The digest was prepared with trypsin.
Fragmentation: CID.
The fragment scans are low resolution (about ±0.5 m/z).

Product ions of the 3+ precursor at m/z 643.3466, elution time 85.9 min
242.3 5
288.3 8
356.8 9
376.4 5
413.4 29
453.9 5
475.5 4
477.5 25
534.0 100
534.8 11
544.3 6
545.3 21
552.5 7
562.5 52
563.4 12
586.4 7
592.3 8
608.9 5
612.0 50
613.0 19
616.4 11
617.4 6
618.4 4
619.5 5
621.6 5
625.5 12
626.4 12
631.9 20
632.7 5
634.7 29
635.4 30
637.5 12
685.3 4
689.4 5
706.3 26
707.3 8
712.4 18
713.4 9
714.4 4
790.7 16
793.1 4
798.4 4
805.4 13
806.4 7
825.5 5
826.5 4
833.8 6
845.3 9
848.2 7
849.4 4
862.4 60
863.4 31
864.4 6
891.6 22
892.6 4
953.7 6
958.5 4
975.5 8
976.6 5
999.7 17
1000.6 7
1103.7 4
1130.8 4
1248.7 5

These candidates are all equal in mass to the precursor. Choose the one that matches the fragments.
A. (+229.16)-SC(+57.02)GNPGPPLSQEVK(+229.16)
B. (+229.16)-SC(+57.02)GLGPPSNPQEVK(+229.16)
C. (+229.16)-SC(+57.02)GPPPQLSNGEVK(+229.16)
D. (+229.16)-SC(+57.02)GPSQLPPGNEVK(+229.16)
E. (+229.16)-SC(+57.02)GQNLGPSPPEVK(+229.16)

Option C: (+229.16)-SC(+57.02)GPPPQLSNGEVK(+229.16). Matched b and y ions stand at 7 for A, 6 for B, 11 for C, 5 for D and 7 for E.

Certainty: 0.90
What each peak is: 376.4 [y1], 413.4 [b6^2+], 477.5 [b7^2+], 534.0 [b8^2+ or b3], 552.5 [y8^2+], 586.4 [y3-H2O], 625.5 [b10-H2O^2+], 634.7 [b10^2+], 637.5 [precursor-H2O^3+], 825.5 [b6], 845.3 [y6-NH3], 862.4 [y6], 863.4 [y6 13C], 975.5 [y7], 976.6 [y7 13C], 1103.7 [y8]